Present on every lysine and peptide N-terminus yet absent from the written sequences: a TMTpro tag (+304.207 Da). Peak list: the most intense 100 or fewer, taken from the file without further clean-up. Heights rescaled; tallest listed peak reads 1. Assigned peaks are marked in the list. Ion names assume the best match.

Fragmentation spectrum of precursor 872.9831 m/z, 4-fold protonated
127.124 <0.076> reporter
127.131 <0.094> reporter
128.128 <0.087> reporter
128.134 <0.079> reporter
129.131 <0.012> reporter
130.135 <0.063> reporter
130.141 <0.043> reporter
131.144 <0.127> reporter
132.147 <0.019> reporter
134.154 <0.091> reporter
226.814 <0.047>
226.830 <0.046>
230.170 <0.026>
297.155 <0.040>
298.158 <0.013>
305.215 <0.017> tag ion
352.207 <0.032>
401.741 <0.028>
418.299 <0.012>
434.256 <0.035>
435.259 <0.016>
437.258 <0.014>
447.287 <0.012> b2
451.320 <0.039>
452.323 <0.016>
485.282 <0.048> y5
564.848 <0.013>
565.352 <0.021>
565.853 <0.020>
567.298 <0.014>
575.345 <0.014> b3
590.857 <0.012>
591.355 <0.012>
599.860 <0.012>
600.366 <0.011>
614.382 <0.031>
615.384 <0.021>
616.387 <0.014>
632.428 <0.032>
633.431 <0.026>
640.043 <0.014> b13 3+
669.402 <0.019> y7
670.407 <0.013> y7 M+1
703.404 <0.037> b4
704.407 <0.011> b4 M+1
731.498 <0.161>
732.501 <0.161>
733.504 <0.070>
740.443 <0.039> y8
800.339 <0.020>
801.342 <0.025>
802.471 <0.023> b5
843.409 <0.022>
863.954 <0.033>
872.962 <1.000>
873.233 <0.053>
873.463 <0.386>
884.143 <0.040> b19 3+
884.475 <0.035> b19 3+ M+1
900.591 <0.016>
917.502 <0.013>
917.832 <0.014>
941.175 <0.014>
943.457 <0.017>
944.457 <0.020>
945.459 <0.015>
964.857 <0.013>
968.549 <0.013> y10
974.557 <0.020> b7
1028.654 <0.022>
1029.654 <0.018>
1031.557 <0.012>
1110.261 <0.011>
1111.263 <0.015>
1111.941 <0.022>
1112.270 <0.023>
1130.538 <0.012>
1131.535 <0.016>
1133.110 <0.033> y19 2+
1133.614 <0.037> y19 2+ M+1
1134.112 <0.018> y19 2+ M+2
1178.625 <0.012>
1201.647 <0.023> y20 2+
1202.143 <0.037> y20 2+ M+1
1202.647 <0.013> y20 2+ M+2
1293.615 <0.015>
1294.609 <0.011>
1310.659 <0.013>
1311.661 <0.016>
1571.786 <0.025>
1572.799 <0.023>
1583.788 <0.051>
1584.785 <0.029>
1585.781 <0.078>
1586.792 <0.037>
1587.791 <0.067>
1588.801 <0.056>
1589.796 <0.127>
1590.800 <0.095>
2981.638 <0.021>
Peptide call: AAQQVATLHGGKFPETFEEVAALPGVGR
Confidence in the match: very high
Molecular formula: C145[13C]14H252N38[15N]4O45
Intensity explained: 26%
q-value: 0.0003
Neutral mass: 3487.903 Da
Residues whose order the peaks leave open: A1-A2, A6-T7, G10-F13, P14-E18, A22-L23, P24-R28

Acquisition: The protein sample was treated with trypsin for digestion. The measurements were made on Orbitrap Fusion Lumos.